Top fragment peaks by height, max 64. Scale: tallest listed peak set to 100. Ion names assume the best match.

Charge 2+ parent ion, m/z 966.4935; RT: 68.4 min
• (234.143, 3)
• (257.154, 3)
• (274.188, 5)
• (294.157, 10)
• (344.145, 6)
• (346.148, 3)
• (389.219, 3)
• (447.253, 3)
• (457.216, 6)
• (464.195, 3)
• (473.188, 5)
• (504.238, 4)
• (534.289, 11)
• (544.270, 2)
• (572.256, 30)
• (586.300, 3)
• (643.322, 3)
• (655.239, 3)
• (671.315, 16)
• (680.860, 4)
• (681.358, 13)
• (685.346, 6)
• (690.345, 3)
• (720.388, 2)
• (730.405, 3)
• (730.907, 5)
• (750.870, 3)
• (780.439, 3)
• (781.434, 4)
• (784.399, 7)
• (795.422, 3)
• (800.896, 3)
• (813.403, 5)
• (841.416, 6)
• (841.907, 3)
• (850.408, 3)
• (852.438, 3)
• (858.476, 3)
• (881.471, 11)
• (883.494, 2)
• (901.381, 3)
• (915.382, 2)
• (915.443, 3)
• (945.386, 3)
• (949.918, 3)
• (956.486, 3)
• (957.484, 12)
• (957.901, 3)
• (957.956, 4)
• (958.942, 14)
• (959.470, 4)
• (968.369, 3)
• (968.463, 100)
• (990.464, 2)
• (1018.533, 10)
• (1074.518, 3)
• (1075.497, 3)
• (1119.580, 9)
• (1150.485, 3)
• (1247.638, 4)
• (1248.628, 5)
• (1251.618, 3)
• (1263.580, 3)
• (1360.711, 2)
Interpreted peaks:
234.14  y2
447.25  y4
534.29  y5
681.36  y6
780.44  y7
881.47  y8
1018.53  y9
1119.58  y10
1247.64  y11
1360.71  y12
680.86  y12²⁺
730.41  y13²⁺
852.44  y15²⁺
344.15  b3
473.19  b4
572.26  b5
685.35  b6
813.40  b7
1251.62  b11
841.42  b15-NH3²⁺
957.48  p-H2O²⁺
Best hit: DLDEVLQTHTVFSNVSK
Estimated confidence: tentative
Not ruled out: DIDEVLQTHTVFSNVSK (tentative)
I/L variants: identical fragment masses.

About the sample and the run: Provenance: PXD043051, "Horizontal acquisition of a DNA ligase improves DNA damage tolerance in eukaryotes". Derived from Adineta vaga. Recorded for this sample: material: whole animal soluble protein extract. Proteins were proteolysed with trypsin. The instrument in this experiment was timsTOF Pro.